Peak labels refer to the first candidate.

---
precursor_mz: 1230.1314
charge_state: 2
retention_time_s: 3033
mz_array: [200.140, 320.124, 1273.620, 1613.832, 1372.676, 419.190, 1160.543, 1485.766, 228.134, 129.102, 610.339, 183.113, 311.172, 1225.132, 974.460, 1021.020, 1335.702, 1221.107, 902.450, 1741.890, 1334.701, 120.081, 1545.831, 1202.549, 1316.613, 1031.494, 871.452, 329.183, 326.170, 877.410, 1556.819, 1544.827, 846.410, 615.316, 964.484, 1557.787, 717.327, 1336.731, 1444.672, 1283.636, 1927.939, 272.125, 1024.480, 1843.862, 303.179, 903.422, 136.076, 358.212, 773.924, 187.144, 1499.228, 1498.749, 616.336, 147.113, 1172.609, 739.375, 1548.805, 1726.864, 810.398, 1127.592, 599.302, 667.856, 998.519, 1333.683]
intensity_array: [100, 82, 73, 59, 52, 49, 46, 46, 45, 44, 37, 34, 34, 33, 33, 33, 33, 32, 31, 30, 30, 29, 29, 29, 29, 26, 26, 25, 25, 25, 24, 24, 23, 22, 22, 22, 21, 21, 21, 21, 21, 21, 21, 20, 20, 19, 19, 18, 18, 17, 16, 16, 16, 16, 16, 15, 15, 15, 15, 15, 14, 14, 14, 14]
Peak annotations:
* 303.179 = y3 +ARG
* 610.339 = y6 +HAV
* 739.375 = y7 +E
* 902.450 = y8 +Y
* 1031.494 = y9 +E
* 1160.543 = y10 +E
* 1273.620 = y11 +L
* 1372.676 = y12 +V
* 1485.766 = y13 +L
* 1556.819 = y14 +A
* 1613.832 = y15 +G
* 1741.890 = y17 +GA
* 871.452 = y17^2+
* 1927.939 = y19 +GE
* 964.484 = y19^2+
* 1021.020 = y20^2+ +L
* 1172.609 = y23^2+ +GFV
* 320.124 = b3 +DGF
* 419.190 = b4 +V
* 846.410 = b9
* 903.422 = b10 +G
* 974.460 = b11 +A
* 1557.787 = b16
* 1221.107 = precursor-H2O^2+
* 120.081 = imm(F)
* 136.076 = imm(Y)
Top candidate: DGFVLGEGAGALVLEEYEHAVARG
Chance of being right: 90%
Mods: none | Theoretical neutral mass: 2458.2129 Da | Protein's organism: Cellulophaga lytica | Precursor neutral mass: 2458.248 Da | Specificity: one end was not made by the enzyme

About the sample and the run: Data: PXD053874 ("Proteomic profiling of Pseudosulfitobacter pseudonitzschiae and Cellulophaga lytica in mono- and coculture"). Species listed for the study: Cellulophaga lytica and Pseudosulfitobacter pseudonitzschiae. Recorded for this sample: material: cells from agar colonies; medium: RMAR agar (1.2% agar). The peptides result from digestion with trypsin. Instrument used: Orbitrap Exploris 480. Fragmentation used: HCD.